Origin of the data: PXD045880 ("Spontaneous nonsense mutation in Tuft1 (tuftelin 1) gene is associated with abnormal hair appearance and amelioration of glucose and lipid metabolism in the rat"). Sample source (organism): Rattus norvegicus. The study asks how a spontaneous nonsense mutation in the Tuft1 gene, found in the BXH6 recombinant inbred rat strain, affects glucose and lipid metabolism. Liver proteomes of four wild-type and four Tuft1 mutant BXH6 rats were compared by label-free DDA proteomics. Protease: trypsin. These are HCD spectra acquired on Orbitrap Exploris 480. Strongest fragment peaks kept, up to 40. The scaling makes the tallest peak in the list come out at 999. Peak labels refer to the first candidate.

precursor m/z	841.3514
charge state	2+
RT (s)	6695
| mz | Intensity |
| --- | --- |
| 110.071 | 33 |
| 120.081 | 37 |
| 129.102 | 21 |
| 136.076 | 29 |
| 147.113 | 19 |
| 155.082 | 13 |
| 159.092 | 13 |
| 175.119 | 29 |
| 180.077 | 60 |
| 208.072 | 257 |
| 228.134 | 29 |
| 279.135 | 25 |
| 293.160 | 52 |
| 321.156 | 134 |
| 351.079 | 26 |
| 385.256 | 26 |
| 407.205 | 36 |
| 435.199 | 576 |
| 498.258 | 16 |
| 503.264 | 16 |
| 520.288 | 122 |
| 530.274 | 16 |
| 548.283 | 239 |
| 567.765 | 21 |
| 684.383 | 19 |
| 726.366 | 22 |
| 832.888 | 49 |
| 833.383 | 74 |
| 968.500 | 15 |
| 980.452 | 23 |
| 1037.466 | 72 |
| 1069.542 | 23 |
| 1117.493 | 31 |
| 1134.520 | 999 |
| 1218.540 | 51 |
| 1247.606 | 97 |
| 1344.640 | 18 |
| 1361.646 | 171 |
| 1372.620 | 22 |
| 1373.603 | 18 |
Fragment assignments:
- 147.113: y1 +K
- 498.258: y4 +YTS
- 726.366: y6 +VE
- 968.500: y8 +EI
- 1069.542: y9 +T
- 1218.540: y10 +C(mmts)
- 351.079: b3 +C(mmts)SN
- 129.102: y1-H2O
- 136.076: imm Y
Top candidate: C(mmts)SNLC(mmts)TEIVEYTSK
Posterior probability: 90%
PTMs: methylthio (MMTS) blocking on C1 and methylthio (MMTS) blocking on C5
Elemental formula: C68H112N16O25S4
Theoretical neutral mass: 1680.6867 Da
Backbone bonds with an ion: 7 of 13
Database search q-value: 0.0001
From protein: Ribonucleoside-diphosphate reductase (Rrm1, A0A8I5Y915)
Residues whose order the peaks leave open: C1-N3, E7-I8, V9-E10, Y11-S13